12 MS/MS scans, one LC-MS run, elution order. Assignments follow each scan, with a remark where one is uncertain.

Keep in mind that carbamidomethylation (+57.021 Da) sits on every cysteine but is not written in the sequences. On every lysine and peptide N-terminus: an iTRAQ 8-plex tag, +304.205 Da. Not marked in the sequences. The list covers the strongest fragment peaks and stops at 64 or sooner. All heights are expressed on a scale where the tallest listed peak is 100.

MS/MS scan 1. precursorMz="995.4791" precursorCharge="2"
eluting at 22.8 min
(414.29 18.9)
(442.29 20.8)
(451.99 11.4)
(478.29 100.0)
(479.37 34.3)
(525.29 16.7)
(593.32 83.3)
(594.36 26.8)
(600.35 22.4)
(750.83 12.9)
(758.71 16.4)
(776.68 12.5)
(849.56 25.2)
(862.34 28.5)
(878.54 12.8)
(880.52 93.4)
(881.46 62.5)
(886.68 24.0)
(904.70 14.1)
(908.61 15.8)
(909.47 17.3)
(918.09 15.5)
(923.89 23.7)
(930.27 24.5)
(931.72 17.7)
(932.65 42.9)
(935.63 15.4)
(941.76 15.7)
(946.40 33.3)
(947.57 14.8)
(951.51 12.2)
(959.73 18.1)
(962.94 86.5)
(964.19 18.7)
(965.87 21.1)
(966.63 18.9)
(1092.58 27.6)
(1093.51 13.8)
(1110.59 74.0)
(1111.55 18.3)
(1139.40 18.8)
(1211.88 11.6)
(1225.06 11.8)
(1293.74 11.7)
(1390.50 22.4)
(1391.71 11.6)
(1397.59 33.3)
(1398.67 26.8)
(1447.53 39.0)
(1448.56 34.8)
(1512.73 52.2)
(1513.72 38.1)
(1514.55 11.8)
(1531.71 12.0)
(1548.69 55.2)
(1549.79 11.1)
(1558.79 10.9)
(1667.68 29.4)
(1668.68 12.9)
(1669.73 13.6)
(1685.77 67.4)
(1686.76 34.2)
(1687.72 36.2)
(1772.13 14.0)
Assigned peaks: a1 at 414.29, b1 at 442.29, y4 at 478.29, y4 isotope at 479.37, b2-H2O at 525.29, y5 at 593.32, y5 isotope at 594.36, b3 at 600.35, y8 at 880.52, y8 isotope at 881.46, b15²⁺ at 908.61, y10 or b8-H2O at 1092.58, b8 at 1110.59, b8 isotope at 1111.55, y12 at 1293.74, y13 at 1390.50, b11 at 1397.59, b11 isotope at 1398.67, y14 at 1447.53, y14 isotope at 1448.56, b12 at 1512.73, b12 isotope at 1513.72, y15-NH3 at 1531.71, y15 at 1548.69, y15 isotope at 1549.79
Rank 1: HTGPNSPDTAN[Deamidated]DGFVR (99%)

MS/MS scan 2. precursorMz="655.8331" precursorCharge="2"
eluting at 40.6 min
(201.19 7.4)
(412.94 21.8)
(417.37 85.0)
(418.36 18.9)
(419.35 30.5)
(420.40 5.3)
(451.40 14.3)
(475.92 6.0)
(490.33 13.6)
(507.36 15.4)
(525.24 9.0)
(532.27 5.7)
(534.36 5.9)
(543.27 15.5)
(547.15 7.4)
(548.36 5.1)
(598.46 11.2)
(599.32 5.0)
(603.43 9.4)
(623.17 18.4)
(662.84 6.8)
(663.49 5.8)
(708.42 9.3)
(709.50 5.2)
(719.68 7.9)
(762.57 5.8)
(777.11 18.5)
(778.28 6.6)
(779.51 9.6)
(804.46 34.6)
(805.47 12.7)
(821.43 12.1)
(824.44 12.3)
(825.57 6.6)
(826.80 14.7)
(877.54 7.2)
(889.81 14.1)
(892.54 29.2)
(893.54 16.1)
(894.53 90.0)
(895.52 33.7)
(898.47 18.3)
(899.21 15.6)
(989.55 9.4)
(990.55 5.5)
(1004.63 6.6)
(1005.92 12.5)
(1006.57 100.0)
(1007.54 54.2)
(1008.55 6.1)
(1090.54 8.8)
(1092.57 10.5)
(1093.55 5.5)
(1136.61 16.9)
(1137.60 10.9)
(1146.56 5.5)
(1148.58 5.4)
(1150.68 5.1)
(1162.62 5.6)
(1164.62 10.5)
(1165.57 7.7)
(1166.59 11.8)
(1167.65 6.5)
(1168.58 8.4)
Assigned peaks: y3 at 417.37, y3 isotope at 418.36, b1 at 419.35, b1 isotope at 420.40, b2 at 490.33, y4 at 532.27, y5 at 603.43, b3 at 708.42, b3 isotope at 709.50, b4-NH3 at 762.57, b4 at 779.51, y6-NH3 at 804.46, y6-NH3 isotope at 805.47, y6 at 821.43, b5-NH3 at 877.54, y7 at 892.54, y7 isotope at 893.54, b5 at 894.53, b5 isotope at 895.52, b6-H2O at 989.55, b7 at 1136.61, b7 isotope at 1137.60
Rank 1: NAW[Dioxidation]ADIER (90%)

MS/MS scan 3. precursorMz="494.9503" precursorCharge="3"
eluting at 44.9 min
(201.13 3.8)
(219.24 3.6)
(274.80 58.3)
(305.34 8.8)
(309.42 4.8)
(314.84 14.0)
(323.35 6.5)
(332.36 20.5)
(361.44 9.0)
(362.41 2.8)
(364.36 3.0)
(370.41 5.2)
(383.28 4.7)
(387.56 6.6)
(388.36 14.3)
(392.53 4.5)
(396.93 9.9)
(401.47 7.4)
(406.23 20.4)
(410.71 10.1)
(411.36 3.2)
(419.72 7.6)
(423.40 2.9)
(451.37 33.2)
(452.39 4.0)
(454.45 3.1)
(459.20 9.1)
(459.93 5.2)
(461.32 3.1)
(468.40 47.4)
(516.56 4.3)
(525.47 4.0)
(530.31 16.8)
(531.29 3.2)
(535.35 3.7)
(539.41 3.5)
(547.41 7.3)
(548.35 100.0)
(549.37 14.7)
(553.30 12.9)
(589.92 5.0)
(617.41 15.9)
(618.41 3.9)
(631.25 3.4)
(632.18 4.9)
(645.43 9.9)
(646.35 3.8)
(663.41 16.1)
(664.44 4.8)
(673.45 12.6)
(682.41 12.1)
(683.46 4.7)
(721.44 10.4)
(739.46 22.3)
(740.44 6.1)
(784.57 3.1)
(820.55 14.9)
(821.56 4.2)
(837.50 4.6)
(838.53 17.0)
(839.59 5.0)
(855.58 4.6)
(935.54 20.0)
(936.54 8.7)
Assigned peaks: no assignments
Rank 1: unidentified

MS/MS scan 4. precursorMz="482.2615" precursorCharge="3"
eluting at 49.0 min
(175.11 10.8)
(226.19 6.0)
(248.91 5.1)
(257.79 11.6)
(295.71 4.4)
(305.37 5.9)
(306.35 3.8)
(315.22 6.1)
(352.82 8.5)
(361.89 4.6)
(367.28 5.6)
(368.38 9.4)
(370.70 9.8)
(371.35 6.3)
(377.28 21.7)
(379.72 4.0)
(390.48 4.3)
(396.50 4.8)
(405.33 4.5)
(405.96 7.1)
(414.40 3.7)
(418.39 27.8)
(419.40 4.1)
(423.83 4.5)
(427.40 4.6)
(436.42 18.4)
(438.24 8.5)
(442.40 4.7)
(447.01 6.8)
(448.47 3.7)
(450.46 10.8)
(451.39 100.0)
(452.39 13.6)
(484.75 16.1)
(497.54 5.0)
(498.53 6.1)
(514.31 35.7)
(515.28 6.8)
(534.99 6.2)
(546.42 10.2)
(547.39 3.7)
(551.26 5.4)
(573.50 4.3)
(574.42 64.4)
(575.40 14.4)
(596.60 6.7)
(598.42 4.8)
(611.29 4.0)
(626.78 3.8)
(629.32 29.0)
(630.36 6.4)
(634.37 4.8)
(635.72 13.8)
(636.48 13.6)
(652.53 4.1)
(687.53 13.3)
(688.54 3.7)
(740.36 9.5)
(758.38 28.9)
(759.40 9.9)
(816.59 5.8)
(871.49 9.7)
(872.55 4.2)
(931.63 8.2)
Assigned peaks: y1 at 175.11, y4²⁺ at 257.79, y5²⁺ at 315.22, y6-H2O²⁺ at 370.70, y3 at 377.28, y6²⁺ at 379.72, b1 at 418.39, b1 isotope at 419.40, y7²⁺ at 436.42, y4 at 514.31, y4 isotope at 515.28, b7²⁺ at 534.99, a3 at 546.42, b3 at 574.42, b3 isotope at 575.40, y5-H2O at 611.29, y5 at 629.32, y5 isotope at 630.36, b9²⁺ at 635.72, b4 at 687.53, b4 isotope at 688.54, y6-H2O at 740.36, y6 at 758.38, y6 isotope at 759.40, b5 at 816.59, y7 at 871.49, y7 isotope at 872.55, b6 at 931.63
Rank 1: LGVIEDHSN[Deamidated]R (98%)
Source protein: Endoplasmin (Hsp90b1, Q66HD0)

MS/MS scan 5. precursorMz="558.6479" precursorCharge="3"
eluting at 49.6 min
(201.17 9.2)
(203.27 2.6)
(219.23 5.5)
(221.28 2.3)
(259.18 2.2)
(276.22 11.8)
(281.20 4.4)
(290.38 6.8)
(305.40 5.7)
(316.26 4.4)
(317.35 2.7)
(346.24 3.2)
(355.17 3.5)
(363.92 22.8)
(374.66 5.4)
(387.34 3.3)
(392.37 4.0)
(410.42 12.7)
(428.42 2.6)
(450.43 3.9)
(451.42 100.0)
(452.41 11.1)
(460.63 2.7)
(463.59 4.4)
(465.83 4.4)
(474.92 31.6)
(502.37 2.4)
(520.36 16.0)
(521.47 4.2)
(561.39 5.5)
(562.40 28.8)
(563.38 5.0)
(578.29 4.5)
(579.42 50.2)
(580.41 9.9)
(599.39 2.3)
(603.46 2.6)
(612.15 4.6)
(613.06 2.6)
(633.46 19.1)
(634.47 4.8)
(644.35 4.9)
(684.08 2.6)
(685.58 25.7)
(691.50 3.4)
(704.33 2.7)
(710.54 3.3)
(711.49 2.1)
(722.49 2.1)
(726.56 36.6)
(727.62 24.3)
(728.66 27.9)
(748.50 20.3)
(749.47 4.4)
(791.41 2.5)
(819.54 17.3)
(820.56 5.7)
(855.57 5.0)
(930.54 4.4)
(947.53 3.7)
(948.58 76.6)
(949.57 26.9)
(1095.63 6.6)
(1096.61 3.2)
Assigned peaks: y3²⁺ at 363.92, b1 at 392.37, b5²⁺ at 410.42, y4²⁺ at 428.42, y1 at 451.42, y1 isotope at 452.41, b6-H2O²⁺ at 465.83, b6²⁺ at 474.92, b2-H2O at 502.37, b2 at 520.36, y2-H2O at 561.39, y2-NH3 at 562.40, y2-NH3 isotope at 563.38, y2 at 579.42, y2 isotope at 580.41, b3 at 633.46, b3 isotope at 634.47, y3 at 726.56, b4 at 748.50, b4 isotope at 749.47, b5 at 819.54, b5 isotope at 820.56, y4 at 855.57, b6-H2O at 930.54, b6 at 948.58, b6 isotope at 949.57, b7 at 1095.63, b7 isotope at 1096.61
Rank 1: SQIDAEFQK (99%)
Source protein: Cytoskeleton-associated protein 5 (Ckap5, A0A8I6ALB1)

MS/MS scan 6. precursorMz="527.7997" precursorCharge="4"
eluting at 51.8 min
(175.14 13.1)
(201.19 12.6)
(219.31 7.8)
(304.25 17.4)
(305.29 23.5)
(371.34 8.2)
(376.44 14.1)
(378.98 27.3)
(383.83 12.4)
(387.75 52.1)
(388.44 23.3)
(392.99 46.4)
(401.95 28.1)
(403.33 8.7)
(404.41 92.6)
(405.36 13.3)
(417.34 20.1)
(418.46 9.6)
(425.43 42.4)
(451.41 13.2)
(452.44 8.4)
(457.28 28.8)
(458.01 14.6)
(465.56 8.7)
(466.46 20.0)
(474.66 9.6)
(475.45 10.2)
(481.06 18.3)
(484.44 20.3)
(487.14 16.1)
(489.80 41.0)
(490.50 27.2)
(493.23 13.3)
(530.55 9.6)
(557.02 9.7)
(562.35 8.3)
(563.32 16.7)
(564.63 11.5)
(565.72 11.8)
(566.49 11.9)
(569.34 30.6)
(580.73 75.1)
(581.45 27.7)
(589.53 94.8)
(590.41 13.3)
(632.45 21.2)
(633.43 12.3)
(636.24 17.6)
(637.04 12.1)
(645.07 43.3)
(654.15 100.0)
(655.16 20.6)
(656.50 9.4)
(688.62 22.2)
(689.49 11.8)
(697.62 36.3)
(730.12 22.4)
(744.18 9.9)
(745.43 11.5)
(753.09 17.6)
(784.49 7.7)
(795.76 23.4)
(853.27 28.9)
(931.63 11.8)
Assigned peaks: y1 at 175.14, y2 at 304.25, b1 at 404.41, b1 isotope at 405.36, y3 at 417.34, y4²⁺ at 425.43, b6²⁺ at 466.46, y5²⁺ at 489.80, b7²⁺ at 530.55, b8²⁺ at 565.72, y12³⁺ at 569.34, y7²⁺ at 589.53, b3 at 632.45, y8²⁺ at 654.15, y9²⁺ at 697.62, b5-H2O at 784.49, y11²⁺ at 795.76, y12²⁺ at 853.27, b6 at 931.63
Rank 1: VDLT[Dehydrated]SEQAEKLER (55%) / VDLTS[Dehydrated]EQAEKLER (25%)
The fragments leave the site open.

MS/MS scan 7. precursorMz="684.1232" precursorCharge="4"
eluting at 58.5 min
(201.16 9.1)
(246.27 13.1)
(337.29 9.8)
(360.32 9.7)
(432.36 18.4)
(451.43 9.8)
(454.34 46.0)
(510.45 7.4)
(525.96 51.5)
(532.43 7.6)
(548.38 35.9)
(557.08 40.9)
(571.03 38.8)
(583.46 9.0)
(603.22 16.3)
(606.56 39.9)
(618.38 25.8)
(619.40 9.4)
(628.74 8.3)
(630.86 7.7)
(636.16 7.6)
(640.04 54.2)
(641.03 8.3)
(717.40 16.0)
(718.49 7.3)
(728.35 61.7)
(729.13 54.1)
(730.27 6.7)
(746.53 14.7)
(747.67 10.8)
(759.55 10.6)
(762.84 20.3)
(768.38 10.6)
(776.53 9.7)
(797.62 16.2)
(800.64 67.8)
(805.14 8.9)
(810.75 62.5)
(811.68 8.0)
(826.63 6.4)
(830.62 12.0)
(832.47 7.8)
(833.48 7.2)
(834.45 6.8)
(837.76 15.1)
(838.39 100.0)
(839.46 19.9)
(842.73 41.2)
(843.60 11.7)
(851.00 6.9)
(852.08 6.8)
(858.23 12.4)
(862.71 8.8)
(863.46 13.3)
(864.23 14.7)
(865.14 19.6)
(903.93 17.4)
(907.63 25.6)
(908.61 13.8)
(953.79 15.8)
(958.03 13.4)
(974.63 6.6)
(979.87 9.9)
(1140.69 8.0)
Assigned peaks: y2 at 246.27, y4 at 432.36, y7²⁺ at 525.96, b2 at 532.43, b8²⁺ at 571.03, y8²⁺ at 583.46, b9²⁺ at 606.56, y6 at 618.38, y6 isotope at 619.40, y9²⁺ at 640.04, b11²⁺ at 728.35, b16³⁺ at 768.38, b4 at 776.53, y12²⁺ at 797.62, b13²⁺ at 842.73, y16²⁺ at 979.87, b8 at 1140.69
Rank 1: ARPFPD[Dehydrated]GLAEDIDKGEVSAR (85%)

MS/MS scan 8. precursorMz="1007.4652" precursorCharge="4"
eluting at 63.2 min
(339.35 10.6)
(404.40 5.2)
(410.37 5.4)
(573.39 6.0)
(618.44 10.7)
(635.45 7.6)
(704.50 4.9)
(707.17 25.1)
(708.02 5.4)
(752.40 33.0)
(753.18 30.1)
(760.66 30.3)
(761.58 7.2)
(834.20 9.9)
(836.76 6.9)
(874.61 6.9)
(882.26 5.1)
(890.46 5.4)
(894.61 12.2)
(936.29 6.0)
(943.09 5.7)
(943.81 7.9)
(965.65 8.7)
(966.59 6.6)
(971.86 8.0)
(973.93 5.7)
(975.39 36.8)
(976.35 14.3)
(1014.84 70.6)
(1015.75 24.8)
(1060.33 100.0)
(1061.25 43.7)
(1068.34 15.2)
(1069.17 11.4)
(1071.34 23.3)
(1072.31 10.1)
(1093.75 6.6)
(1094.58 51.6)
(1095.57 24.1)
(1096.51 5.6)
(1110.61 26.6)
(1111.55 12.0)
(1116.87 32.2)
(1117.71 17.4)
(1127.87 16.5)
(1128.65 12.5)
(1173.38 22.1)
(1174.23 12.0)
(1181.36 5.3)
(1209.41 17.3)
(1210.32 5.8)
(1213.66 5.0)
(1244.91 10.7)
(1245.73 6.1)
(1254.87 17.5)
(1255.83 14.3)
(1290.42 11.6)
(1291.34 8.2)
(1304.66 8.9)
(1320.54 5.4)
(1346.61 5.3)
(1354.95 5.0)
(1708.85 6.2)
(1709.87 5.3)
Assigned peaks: b3-NH3 at 618.44, b3 at 635.45, b11²⁺ at 752.40, b12²⁺ at 834.20, b5 at 894.61, b6 at 965.65, b6 isotope at 966.59, y18²⁺ at 1068.34, b7 at 1094.58, b7 isotope at 1095.57, y20²⁺ at 1181.36, y9-NH3 at 1209.41, y9-NH3 isotope at 1210.32, b9 at 1304.66
Rank 1: NSECVAEPIQAYIIPSGDAHQSEYIAP[Oxidation]CDCRR (10%) / NSECVAEP[Oxidation]IQAYIIPSGDAHQSEYIAPCDCRR (10%) / NSECVAEPIQAYIIP[Oxidation]SGDAHQSEYIAPCDCRR (5%)
The fragments leave the site open.

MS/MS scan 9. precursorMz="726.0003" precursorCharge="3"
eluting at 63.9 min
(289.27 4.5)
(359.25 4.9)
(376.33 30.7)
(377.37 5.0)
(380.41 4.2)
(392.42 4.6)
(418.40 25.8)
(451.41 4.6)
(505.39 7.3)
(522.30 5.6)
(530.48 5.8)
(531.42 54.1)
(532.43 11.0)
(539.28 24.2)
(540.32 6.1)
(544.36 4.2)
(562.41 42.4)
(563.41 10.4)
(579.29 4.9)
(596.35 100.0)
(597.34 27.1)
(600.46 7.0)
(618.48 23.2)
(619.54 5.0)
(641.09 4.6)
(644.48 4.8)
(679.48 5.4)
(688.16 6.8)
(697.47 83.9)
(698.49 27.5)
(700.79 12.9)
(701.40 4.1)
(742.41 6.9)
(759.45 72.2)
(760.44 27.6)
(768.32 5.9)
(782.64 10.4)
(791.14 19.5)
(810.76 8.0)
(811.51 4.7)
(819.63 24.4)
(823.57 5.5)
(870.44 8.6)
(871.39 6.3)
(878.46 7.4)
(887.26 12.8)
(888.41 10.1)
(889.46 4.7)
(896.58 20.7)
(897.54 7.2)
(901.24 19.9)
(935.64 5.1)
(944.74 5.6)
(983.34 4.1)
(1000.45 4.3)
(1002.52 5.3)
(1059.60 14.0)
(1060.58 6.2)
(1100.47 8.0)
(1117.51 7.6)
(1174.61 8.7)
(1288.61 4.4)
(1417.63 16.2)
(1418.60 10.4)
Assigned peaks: y3 at 289.27, y4-NH3 at 359.25, y4 or b1 at 376.33, y16²⁺ at 644.48, b20²⁺ or y23²⁺ at 901.24, b21-H2O²⁺ at 935.64, b21²⁺ at 944.74, y11 at 1002.52, y12 at 1059.60, b12 at 1117.51, b13 at 1174.61
Rank 1: APSGGGTGGGGGGPASCGPGSGGR (50%)

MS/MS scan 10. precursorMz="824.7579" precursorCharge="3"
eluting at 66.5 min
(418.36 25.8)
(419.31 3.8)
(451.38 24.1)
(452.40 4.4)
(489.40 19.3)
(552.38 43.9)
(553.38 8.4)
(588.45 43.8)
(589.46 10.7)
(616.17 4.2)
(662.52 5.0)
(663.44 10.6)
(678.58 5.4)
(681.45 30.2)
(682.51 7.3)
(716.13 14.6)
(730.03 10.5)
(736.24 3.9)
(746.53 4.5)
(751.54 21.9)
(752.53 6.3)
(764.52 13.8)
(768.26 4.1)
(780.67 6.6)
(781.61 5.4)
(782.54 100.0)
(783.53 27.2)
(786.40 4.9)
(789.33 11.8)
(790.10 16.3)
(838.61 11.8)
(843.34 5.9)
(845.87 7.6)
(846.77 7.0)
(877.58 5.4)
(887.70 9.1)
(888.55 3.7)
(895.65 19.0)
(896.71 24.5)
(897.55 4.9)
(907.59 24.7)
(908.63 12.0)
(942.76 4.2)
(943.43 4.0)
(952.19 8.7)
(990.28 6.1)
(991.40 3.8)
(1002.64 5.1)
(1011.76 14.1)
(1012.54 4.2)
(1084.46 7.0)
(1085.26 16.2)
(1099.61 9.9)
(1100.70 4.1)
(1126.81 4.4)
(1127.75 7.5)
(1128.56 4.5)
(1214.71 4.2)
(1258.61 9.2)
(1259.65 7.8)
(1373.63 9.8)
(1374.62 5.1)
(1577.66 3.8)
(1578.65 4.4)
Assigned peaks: b1 at 418.36, b1 isotope at 419.31, y1 at 451.38, y1 isotope at 452.40, b2 at 489.40, y2 at 552.38, y2 isotope at 553.38, b3 at 588.45, b3 isotope at 589.46, y3-H2O at 663.44, b9-H2O²⁺ at 678.58, y3 at 681.45, y3 isotope at 682.51, b10²⁺ at 716.13, b4 at 751.54, b4 isotope at 752.53, y4-H2O at 764.52, y4 at 782.54, y4 isotope at 783.53, b11²⁺ at 789.33, b5 at 838.61, b12²⁺ at 845.87, y5-H2O at 877.58, b13-H2O²⁺ at 887.70, y5 at 895.65, b13²⁺ at 896.71, b14-H2O²⁺ at 952.19, b15-H2O²⁺ at 1002.64, b15²⁺ at 1011.76, y7 at 1099.61, y7 isotope at 1100.70, y8 at 1214.71, b8 at 1258.61, b8 isotope at 1259.65, b9 at 1373.63, b9 isotope at 1374.62, b11 at 1577.66, b11 isotope at 1578.65
Rank 1: IAVYSCP[Oxidation]FDGM[Oxidation]ITETK (70%)

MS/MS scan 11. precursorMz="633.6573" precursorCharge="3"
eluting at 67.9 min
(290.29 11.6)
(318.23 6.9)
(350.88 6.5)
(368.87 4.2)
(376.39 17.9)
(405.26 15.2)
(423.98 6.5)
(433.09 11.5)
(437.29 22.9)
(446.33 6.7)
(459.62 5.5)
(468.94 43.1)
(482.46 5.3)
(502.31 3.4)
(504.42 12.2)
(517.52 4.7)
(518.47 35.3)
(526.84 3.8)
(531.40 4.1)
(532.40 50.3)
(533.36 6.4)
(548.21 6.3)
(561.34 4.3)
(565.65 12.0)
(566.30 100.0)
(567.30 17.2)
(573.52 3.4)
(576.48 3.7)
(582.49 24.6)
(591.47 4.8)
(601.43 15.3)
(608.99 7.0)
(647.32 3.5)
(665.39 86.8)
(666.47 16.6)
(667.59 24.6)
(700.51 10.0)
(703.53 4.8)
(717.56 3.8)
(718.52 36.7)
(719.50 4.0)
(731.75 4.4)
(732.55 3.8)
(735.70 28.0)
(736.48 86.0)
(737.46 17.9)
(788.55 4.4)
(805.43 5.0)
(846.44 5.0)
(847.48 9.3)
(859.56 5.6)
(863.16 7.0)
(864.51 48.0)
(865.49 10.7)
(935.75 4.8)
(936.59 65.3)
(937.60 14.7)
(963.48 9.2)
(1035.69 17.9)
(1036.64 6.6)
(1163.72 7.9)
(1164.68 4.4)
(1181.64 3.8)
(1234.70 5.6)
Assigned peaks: y2 at 290.29, y6²⁺ at 368.87, b1 at 376.39, y7²⁺ at 433.09, y3 at 437.29, b6²⁺ at 468.94, y8²⁺ at 482.46, a3 at 504.42, b7²⁺ at 518.47, b3 at 532.40, b3 isotope at 533.36, y4-H2O at 548.21, y4 at 566.30, y4 isotope at 567.30, b8-H2O²⁺ at 573.52, b8²⁺ or y9-H2O²⁺ at 582.49, b4-H2O at 601.43, b9-H2O²⁺ at 608.99, y5-H2O at 647.32, y5 at 665.39, y5 isotope at 666.47, b10²⁺ at 667.59, b5-H2O at 700.51, b5 at 718.52, y6 at 736.48, y6 isotope at 737.46, b12²⁺ at 805.43, y7-H2O at 846.44, y7-NH3 at 847.48, b13²⁺ at 863.16, y7 at 864.51, y7 isotope at 865.49, b6 at 936.59, b6 isotope at 937.60, y8 at 963.48, b7 at 1035.69, b7 isotope at 1036.64, b8 at 1163.72, b8 isotope at 1164.68, y9 at 1181.64, b9 at 1234.70
Rank 1: AGVSVW[Dioxidation]VQAVEM[Oxidation]DR (90%)
Source protein: StAR-related lipid transfer domain containing 10 (Stard10, Q5BJN1)

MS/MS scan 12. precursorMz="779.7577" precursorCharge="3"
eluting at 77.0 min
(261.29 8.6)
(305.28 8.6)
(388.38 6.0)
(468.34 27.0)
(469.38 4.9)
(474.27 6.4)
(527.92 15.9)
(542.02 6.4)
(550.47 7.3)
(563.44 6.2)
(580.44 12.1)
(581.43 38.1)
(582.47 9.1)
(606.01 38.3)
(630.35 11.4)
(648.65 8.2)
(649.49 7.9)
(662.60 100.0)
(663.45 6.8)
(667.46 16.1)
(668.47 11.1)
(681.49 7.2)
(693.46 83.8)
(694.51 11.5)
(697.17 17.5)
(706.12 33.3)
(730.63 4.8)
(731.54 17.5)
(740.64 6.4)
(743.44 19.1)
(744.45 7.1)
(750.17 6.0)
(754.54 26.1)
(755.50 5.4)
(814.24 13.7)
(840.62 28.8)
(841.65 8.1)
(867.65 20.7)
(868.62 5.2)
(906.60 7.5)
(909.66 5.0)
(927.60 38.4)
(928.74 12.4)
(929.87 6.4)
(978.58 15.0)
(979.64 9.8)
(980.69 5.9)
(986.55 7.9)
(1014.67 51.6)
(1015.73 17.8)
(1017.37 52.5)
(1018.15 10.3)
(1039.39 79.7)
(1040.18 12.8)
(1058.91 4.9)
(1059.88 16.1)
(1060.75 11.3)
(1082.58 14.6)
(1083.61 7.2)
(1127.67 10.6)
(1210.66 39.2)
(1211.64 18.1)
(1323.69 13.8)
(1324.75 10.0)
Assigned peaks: y2 at 261.29, b1 at 468.34, b1 isotope at 469.38, b7²⁺ at 542.02, b2-H2O at 563.44, b2 at 581.43, b2 isotope at 582.47, b8²⁺ at 606.01, b9²⁺ at 662.60, y3 at 693.46, y3 isotope at 694.51, b10-H2O²⁺ at 697.17, b10²⁺ at 706.12, b11-H2O²⁺ at 740.64, b12-H2O²⁺ at 814.24, y4 at 840.62, y4 isotope at 841.65, y5-H2O at 909.66, y5 at 927.60, y5 isotope at 928.74, y6 at 1014.67, y6 isotope at 1015.73, b13²⁺ at 1039.39, b7 at 1082.58, b7 isotope at 1083.61, y7 at 1127.67, b8 at 1210.66, b8 isotope at 1211.64, b9 at 1323.69, b9 isotope at 1324.75
Rank 1: YLSM[Oxidation]D[Dehydrated]GLQISSFKLE (65%) / YLS[Dehydrated]M[Oxidation]DGLQISSFKLE (20%)
The fragments leave the site open.
Source protein: Galectin-2 (Lgals2, Q9Z144)

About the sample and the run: Taxonomy: Rattus rattus. The sample: material: INS-1E insulinoma cells; strain: INS-1E. Digest: trypsin. The spectra come from LTQ Orbitrap Velos, and fragmentation was by CID. Fragment masses are of low resolution, good to about 0.5 m/z.